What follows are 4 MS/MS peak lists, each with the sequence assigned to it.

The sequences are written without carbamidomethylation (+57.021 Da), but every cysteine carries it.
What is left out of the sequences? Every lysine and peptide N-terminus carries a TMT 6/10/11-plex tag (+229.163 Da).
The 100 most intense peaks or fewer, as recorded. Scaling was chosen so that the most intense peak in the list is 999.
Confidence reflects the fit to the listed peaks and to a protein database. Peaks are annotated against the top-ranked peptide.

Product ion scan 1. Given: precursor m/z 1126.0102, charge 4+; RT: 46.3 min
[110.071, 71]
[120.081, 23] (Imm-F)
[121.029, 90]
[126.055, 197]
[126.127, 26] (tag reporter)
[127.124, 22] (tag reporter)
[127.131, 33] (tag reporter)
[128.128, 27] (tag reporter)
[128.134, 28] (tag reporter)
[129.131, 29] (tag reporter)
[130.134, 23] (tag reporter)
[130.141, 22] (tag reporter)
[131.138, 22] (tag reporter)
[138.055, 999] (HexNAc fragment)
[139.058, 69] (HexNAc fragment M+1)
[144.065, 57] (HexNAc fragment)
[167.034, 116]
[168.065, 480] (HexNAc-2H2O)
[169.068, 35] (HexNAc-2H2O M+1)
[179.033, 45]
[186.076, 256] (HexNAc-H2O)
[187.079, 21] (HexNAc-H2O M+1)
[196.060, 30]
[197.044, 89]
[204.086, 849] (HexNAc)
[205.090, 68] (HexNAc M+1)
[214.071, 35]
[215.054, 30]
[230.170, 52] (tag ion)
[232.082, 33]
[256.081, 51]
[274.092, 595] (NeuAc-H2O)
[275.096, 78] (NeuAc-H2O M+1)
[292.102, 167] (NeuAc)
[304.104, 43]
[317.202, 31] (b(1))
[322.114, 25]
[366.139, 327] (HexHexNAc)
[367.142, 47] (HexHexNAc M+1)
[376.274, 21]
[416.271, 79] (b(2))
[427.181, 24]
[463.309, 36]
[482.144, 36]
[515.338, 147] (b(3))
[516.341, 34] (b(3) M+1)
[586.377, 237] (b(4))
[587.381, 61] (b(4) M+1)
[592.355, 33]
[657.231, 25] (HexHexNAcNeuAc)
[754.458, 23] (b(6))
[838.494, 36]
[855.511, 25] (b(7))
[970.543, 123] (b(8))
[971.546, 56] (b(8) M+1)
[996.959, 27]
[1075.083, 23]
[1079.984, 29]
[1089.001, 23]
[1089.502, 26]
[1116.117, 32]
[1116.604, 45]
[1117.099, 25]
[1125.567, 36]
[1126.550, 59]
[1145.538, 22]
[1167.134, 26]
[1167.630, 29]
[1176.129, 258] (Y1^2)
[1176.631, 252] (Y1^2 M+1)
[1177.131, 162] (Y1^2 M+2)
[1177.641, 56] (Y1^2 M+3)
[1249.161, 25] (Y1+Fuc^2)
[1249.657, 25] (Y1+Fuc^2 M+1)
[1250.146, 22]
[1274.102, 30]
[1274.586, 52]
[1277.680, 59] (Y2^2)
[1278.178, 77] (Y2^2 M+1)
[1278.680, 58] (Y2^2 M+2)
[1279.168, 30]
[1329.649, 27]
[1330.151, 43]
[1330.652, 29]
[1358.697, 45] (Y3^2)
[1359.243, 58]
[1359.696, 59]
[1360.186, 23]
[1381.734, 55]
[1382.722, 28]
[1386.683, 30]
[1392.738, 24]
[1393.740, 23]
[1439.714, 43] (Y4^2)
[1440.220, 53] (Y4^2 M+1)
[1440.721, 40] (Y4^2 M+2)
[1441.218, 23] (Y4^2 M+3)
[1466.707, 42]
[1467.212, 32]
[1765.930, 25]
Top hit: SVVAPATDGGLN[Glycan:HexNAc4Hex5Fuc1NeuAc2]LTSTFLR isolated at M+2 (highly likely, 90%)
Matched intensity: 75% | Stretches of unproven order: P5-A6, G9-R19

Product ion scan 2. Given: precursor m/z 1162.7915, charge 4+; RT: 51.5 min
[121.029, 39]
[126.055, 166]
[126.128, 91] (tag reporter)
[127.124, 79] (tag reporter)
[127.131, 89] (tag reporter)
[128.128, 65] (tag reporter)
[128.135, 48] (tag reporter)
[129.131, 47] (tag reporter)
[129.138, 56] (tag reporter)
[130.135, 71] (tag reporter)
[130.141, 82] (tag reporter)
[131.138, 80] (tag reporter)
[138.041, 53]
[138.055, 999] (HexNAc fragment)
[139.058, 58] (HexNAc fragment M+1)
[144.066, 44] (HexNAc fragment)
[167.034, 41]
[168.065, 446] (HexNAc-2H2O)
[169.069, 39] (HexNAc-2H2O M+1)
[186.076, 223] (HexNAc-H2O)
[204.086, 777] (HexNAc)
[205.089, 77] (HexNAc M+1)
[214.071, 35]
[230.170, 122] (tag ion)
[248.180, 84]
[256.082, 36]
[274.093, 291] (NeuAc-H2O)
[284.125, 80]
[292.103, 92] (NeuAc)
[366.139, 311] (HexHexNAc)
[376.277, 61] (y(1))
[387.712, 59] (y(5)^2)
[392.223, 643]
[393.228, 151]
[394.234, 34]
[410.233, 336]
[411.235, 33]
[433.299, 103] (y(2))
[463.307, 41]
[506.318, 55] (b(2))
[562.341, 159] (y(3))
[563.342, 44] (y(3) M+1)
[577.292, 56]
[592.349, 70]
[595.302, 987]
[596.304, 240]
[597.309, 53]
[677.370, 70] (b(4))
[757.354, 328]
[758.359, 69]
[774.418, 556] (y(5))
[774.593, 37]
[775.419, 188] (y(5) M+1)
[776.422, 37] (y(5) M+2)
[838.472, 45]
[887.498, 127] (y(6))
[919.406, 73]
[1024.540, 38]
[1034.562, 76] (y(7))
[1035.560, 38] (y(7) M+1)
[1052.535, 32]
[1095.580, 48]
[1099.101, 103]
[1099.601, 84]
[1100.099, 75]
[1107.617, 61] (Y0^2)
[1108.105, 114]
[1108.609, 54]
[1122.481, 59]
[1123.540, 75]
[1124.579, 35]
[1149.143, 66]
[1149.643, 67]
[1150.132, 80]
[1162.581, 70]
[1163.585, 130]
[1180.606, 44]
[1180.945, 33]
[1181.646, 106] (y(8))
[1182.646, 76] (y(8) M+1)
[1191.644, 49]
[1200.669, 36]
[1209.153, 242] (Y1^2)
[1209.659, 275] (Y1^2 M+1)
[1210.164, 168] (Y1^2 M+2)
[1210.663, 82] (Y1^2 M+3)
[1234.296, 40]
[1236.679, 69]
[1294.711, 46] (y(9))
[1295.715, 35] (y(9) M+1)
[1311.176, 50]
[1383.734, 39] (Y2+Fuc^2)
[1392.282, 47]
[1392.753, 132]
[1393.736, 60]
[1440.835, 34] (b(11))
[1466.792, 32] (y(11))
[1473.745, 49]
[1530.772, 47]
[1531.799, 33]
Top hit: YLGNATAIFFLPDEGK plus an N-glycan near 2434 Da; its composition is open (highly likely, 90%)

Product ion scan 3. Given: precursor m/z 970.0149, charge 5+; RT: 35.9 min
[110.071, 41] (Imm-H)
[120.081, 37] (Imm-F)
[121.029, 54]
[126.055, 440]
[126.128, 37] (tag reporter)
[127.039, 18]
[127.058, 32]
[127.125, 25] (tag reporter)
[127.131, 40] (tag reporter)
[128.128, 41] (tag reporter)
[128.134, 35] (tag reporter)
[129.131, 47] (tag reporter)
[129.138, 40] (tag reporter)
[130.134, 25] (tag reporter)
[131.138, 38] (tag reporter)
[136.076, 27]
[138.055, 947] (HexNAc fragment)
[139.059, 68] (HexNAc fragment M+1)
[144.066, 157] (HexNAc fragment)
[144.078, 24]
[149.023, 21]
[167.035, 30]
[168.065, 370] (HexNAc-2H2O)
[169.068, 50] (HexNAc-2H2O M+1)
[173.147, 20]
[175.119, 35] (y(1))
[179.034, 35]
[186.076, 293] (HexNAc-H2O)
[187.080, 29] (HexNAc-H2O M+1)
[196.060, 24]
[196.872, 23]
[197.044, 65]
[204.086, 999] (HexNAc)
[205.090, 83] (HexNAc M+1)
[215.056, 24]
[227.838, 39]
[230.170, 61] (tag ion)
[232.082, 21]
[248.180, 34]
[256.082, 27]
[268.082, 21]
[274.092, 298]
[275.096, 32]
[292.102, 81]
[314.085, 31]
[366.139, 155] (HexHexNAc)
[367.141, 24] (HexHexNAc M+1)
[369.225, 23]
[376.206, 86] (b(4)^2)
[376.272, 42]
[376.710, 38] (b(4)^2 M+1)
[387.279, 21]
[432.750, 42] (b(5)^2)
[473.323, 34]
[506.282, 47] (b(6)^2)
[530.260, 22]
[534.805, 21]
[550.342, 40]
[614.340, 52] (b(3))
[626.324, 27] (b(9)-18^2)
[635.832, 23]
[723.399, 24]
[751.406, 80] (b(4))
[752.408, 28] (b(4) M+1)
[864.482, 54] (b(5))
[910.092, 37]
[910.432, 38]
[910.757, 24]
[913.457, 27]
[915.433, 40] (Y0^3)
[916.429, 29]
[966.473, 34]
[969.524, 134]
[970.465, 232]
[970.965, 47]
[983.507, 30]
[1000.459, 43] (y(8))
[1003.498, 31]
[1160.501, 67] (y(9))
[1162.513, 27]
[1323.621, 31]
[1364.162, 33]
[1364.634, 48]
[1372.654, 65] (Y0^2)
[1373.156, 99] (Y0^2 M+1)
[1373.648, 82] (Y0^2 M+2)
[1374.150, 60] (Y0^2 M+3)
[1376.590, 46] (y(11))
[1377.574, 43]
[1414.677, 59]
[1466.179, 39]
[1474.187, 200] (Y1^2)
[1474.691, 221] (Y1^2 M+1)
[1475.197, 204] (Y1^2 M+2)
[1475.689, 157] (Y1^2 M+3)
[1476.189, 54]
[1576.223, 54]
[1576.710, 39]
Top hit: QQQHLFGSNVTDCSGNFCLFR with an N-glycan of about 2102 Da, composition not settled (highly likely, 90%)

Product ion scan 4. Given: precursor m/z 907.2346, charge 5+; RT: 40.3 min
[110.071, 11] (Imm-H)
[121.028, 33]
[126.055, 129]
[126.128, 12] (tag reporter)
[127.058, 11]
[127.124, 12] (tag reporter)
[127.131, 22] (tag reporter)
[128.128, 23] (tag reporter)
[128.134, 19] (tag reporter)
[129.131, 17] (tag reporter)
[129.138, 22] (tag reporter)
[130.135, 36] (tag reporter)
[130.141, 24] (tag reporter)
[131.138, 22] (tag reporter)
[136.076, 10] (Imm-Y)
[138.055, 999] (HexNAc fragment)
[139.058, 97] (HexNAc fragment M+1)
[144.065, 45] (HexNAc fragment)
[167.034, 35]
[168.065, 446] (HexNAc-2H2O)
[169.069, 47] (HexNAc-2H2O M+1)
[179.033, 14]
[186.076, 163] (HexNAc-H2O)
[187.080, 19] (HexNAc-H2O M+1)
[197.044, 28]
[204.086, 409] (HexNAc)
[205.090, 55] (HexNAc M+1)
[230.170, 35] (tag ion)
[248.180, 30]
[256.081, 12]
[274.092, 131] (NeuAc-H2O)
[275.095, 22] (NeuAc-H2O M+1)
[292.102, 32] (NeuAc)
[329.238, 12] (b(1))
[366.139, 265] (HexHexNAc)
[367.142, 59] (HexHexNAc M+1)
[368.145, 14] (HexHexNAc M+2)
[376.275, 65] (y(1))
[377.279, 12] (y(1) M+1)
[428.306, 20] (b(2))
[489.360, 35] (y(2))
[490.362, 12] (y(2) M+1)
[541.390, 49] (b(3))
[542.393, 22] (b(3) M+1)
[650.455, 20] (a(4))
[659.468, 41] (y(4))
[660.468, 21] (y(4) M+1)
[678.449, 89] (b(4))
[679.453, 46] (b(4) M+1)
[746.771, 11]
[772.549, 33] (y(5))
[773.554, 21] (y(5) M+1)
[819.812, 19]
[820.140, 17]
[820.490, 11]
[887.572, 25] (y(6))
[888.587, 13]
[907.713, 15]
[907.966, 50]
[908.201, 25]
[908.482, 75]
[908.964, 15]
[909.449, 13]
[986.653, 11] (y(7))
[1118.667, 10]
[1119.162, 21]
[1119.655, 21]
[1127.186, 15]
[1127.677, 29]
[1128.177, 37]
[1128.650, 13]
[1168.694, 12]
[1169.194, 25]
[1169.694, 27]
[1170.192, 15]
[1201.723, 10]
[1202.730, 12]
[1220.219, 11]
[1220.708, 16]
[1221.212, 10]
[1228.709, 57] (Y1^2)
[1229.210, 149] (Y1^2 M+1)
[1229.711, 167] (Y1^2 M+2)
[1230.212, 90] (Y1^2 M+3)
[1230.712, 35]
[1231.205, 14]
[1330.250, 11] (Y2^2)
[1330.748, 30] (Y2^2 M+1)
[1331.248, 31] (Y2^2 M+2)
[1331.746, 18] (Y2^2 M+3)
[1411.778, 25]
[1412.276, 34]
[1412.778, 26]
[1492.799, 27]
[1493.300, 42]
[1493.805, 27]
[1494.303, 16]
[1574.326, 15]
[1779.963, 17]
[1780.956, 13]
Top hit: VVLHPN[Glycan:HexNAc5Hex6NeuAc1]YSQVDIGLIK (highly likely, 90%)
Matched intensity: 79% | Stretches of unproven order: P5-Q9, G13-L14

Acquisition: The biological material was derived from Homo sapiens. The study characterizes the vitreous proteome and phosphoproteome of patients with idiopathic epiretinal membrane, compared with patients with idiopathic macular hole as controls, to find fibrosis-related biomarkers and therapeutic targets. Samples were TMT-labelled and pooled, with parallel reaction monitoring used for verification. Sample details: material: vitreous humor. The proteins underwent trypsin digestion. Acquisition: HCD on Orbitrap Exploris 480.